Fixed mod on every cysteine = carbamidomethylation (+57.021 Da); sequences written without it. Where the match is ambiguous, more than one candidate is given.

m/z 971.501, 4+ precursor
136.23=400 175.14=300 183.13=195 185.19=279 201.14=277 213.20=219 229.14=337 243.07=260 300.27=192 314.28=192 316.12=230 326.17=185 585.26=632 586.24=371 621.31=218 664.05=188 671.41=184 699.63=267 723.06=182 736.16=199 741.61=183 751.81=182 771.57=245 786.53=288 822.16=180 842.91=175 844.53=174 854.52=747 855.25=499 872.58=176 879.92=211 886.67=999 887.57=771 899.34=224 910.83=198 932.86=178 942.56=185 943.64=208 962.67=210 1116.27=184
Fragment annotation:
y1	175.14
b3-NH3	326.17
y5	585.26
b11 2+	621.31
b12 2+	671.41
b13 2+	751.81
y16 2+	886.67
b8	899.34
b17 2+	943.64
Possible peptides: {"KLTDQALELLDTCAIAELLPPELAQGM(+15.99)M(+15.99)SLPEALR": "90%"}
Formula: C168H284N42O56S3; Calculated mass: 3881.9829 Da; Explained intensity: 27%; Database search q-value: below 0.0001; Precursor neutral mass: 3881.975 Da; Order not fixed by the main ion series: K1-E8, L9-D11, A14-E17, P20-L30, P31-L34

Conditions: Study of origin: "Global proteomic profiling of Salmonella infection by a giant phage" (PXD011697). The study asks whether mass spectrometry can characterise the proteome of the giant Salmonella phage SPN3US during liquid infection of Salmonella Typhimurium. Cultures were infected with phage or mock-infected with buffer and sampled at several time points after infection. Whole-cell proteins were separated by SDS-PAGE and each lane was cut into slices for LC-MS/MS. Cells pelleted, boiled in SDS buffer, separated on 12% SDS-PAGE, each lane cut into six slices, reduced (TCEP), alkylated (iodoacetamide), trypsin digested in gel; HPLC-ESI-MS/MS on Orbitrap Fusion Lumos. Conditions of this sample: organism: Salmonella enterica serovar Typhimurium; material: cells; medium: M9CA medium with glucose. The protease here was trypsin. Acquired on Orbitrap Fusion Lumos. Expect fragment mass errors of up to 0.5 m/z.